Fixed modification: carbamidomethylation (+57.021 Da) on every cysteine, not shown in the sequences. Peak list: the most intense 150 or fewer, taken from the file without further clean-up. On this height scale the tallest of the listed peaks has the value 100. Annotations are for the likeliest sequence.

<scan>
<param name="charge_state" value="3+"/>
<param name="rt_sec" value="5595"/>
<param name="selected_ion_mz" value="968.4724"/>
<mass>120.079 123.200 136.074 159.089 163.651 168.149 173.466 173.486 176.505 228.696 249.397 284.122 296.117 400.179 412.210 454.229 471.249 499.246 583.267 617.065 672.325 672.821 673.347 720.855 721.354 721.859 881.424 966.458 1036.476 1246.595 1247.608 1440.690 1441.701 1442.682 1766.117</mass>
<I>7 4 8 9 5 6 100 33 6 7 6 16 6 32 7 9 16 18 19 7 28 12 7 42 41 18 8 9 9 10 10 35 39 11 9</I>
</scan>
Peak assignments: 1036.476: y9+, 1246.595: y11+, 672.325: y12++, 1440.690: y13+, 720.855: y13++, 400.179: b4+, 499.246: b5+, 881.424: b9+, 471.249: a5+, 284.122: internal PDA, 454.229: internal PEGAV, 583.267: internal PEGAVE, 159.089: immonium W, 672.821: y12++ isotope, 721.354: y13++ isotope, 721.859: y13++ 2nd isotope, 1247.608: y11+ isotope, 1441.701: y13+ isotope
Candidates, best first: {"DVQGVPDAVPEGAVEPPPLDTAWAESTR": "strong, 90%"}
Formula: C127H195N33O45
Calculated mass: 2902.3985 Da
Error: -1.1 ppm
Intensity explained: 61%
Bonds covered: 7 of 27
Neutral mass: 2902.395 Da
Stretches of unproven order: D1-G4, P6-V9, P10-E15, P18-L19, D20-R28

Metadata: Taxon: Labeo rohita. Sample details: material: intestine tissue; treatment: vehicle (PBS injection); time: 48 hours post infection. Protease used: trypsin. Which instrument and fragmentation? Orbitrap Fusion and HCD.